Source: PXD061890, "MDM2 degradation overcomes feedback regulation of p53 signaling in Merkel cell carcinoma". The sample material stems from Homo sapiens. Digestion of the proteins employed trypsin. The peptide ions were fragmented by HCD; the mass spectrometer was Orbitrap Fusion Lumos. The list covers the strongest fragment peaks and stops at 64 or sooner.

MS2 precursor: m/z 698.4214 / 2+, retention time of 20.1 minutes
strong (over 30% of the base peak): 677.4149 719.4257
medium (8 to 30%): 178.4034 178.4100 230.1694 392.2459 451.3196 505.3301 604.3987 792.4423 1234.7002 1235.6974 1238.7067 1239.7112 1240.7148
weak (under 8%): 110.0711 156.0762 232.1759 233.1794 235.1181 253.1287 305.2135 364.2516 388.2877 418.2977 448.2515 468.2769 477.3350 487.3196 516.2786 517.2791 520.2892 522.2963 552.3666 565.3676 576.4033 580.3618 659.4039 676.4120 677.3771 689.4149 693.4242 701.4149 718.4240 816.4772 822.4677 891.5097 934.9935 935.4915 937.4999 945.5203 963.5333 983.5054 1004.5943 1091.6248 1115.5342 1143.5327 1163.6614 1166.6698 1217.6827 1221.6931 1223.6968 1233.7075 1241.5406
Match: (tmtpro)-SLVDPEK(tmtpro)
How sure: 0.99
Modifications: a TMTpro tag on the N-terminus and a TMTpro tag on K7 | Elemental formula: C50[13C]14H108N10[15N]4O19 | Calculated mass: 1394.8266 Da | Precursor mass error: +1.2 ppm | Matched intensity: 57% | Bond coverage: 6 of 6 | Source protein: Signal recognition particle subunit SRP72 (SRP72, O76094) | Location: 492-498 | Neutral mass: 1394.828 Da | Cleavage: one end was not made by the enzyme
Fragment assignments: 677.41 [y3+], 719.43 [b4+], 451.32 [y1+], 604.40 [b3+], 792.44 [y4+], 505.33 [b2+], 392.25 [b1+], 305.21 [tag ion], 891.51 [y5+], 945.52 [b6+], 1004.59 [y6+], 477.34 [a2+], 689.41 [parent-H2O++], 576.40 [a3+], 580.36 [y2+], 659.40 [y3-H2O+], 487.32 [b2-H2O+], 816.48 [b5+], 701.41 [b4-H2O+], 364.25 [a1+]